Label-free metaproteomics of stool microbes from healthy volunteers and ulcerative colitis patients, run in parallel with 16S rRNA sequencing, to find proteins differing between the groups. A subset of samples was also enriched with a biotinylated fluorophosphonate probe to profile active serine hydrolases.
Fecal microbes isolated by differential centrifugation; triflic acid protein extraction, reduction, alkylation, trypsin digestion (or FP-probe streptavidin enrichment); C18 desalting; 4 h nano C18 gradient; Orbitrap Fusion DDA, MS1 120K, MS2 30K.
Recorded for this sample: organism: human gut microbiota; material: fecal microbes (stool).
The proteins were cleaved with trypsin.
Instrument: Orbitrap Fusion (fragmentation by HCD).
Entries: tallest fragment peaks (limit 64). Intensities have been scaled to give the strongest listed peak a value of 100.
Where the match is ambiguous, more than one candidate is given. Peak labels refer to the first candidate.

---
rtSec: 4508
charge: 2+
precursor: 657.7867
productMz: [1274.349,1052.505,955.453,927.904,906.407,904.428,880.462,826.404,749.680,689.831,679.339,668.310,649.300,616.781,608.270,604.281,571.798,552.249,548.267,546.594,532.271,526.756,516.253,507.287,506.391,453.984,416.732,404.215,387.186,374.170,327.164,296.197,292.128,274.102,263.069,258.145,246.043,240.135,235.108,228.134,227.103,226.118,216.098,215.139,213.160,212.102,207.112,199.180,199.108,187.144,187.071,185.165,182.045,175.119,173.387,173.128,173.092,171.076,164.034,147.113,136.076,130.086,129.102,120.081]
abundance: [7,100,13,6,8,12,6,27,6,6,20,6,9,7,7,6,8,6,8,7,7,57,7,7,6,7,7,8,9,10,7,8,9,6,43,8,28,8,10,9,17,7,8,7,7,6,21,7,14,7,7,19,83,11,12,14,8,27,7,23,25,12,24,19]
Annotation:
147.11,y1 +K
404.22,y3 +QE
532.27,y4 +Q
679.34,y5 +F
826.40,y6 +F
955.45,y7 +E
1052.51,y8 +P
526.76,y8 2+
263.07,b2 +DM[+15.9949]
129.10,y1-H2O
130.09,y1-NH3
258.15,y2-H2O
387.19,y3-NH3
374.17,int. PEF
649.30,int. PEFFQ
120.08,immonium F
Assignment: DM[+15.9949]PEFFQQEK (confidence 99%)
Mods: oxidation on M2
Chemical formula: C58H83N13O20S
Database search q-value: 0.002
Stretches of unproven order: D1-M2, Q8-E9